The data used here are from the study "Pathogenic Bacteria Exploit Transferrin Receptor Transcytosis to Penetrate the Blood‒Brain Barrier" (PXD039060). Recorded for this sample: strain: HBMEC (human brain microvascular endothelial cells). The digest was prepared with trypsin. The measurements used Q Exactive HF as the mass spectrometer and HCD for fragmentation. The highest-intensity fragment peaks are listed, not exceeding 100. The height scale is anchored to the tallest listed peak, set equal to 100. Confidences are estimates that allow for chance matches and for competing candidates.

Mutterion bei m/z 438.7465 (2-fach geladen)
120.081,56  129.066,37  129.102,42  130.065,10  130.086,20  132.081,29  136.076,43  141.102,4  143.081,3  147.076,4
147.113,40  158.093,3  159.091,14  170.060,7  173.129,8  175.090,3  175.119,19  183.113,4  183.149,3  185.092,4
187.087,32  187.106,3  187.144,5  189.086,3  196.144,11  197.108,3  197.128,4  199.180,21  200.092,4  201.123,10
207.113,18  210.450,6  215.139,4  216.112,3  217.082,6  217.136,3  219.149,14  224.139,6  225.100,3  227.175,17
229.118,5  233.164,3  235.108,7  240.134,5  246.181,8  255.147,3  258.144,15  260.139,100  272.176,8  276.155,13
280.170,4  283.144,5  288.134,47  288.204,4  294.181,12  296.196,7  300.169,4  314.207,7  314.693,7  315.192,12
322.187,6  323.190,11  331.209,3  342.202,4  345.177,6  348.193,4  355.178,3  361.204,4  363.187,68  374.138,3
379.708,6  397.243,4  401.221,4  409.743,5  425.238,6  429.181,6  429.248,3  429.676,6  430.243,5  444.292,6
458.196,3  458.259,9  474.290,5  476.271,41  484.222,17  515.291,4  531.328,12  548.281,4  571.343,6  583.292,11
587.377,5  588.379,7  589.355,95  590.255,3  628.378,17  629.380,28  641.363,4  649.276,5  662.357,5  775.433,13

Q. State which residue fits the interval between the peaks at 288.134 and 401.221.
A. Spacing 113.087 -> leucine or isoleucine (L/I), residue mass 113.084.

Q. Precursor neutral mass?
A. Using (m/z − 1.00728) × 2, the mass is 875.478 Da.

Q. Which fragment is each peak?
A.
m/z 147.11: y1+
m/z 276.16: y2+
m/z 363.19: y3+
m/z 476.27: y4+
m/z 589.36: y5+
m/z 775.43: y6+
m/z 288.13: b2+
m/z 401.22: b3+
m/z 129.10: y1-H2O+
m/z 130.09: y1-NH3+
m/z 258.14: y2-H2O+
m/z 345.18: y3-H2O+
m/z 458.26: y4-H2O+
m/z 571.34: y5-H2O+
m/z 379.71: y6-NH3++
m/z 260.14: a2+
m/z 296.20: internal-LLS-H2O
m/z 314.21: internal-LLS
m/z 159.09: immonium W

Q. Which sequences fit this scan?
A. TWLLSEK
Assignment confidence: 99%

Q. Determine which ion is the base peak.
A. m/z 260.139 represents a2+, namely the first 2 residues (TW), charge 1+, minus CO.